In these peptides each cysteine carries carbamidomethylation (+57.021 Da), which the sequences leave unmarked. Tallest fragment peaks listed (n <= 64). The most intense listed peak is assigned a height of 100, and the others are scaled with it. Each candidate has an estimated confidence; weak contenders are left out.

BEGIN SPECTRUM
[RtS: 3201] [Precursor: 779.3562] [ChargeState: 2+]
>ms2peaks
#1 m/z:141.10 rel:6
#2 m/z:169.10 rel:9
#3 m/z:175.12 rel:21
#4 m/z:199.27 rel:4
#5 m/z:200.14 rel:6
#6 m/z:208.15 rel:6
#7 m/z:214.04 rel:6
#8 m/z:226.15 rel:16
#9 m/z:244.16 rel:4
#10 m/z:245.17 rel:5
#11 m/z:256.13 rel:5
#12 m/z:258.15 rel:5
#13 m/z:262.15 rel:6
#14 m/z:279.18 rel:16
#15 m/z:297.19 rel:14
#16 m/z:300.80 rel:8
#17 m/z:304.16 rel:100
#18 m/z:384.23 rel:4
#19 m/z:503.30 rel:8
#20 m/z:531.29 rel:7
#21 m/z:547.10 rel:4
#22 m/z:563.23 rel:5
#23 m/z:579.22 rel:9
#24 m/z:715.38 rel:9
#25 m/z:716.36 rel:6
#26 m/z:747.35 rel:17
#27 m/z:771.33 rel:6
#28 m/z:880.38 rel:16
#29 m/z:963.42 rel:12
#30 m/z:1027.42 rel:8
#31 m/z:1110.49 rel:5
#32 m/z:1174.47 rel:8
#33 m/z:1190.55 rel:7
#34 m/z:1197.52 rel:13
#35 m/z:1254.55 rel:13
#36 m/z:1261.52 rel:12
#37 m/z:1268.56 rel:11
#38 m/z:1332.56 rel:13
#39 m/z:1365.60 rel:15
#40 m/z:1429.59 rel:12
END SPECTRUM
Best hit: KPASFM(+15.99)TSICDER - 99%
Chemical formula: C64H104N18O23S2 | Theoretical neutral mass: 1556.6963 Da | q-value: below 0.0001 | Protein: ATP-citrate synthase (Acly, P16638) | Neutral mass: 1556.698 Da | Residues whose order the peaks leave open: T7-I9, C10-D11
Ion assignments: 141.10 -> internal-PA-CO, 169.10 -> internal-PA, 175.12 -> y1, 208.15 -> b2-H2O, 226.15 -> b2, 256.13 -> internal-PAS, 279.18 -> b3-H2O, 297.19 -> b3, 304.16 -> y2, 384.23 -> b4, 503.30 -> a5, 531.29 -> b5, 579.22 -> y4, 715.38 -> b7-CH4SO, 747.35 -> precursor-CH4SO 2+, 880.38 -> y7, 963.42 -> y8-CH4SO, 1027.42 -> y8, 1110.49 -> y9-CH4SO, 1174.47 -> y9, 1190.55 -> b11-CH4SO, 1197.52 -> y10-CH4SO, 1254.55 -> b11, 1261.52 -> y10, 1268.56 -> y11-CH4SO, 1332.56 -> y11, 1365.60 -> b12-H2O, 1429.59 -> y12

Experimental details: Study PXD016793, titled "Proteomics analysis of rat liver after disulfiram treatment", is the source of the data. Sample organism: Rattus norvegicus. Sample details: strain: Sprague-Dawley; material: liver; treatment: none (standard diet alone); dose: 0 mg/kg body weight; medium: standard diet; time: 12 weeks. The digestion used trypsin. Fragmentation by HCD; spectra measured on Q Exactive.